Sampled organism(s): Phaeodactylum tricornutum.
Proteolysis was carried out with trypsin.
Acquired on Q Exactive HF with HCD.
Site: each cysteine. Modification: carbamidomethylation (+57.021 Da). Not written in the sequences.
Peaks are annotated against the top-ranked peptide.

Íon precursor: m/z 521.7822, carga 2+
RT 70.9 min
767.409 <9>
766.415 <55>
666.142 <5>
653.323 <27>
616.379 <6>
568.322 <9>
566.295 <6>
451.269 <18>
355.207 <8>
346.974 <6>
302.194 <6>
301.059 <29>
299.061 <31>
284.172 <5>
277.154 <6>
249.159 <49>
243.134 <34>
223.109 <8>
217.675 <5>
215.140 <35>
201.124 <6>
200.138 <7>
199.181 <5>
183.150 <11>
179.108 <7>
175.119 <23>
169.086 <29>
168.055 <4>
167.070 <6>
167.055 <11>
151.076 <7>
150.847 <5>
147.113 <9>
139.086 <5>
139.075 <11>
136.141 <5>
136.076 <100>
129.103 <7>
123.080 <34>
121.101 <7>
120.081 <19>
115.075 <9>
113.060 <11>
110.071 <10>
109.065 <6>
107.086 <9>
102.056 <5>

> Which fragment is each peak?
175.119 y1
451.269 y3
566.295 y4
653.323 y5
766.415 y6
277.154 b2
249.159 a2
136.076 immonium Y

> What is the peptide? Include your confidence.
1) YLLSDYIR [confident, 99%]

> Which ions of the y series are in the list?
y1, y3, y4, y5 and y6.

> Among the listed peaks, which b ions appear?
b2.

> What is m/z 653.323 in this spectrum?
The peak at m/z 653.323 comes from y5, that is, the last 5 residues (SDYIR), charge 1+.

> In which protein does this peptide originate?
Uncharacterized protein (PTTT1_LOCUS27250, A0A8J9SNP0), residues 24 to 31.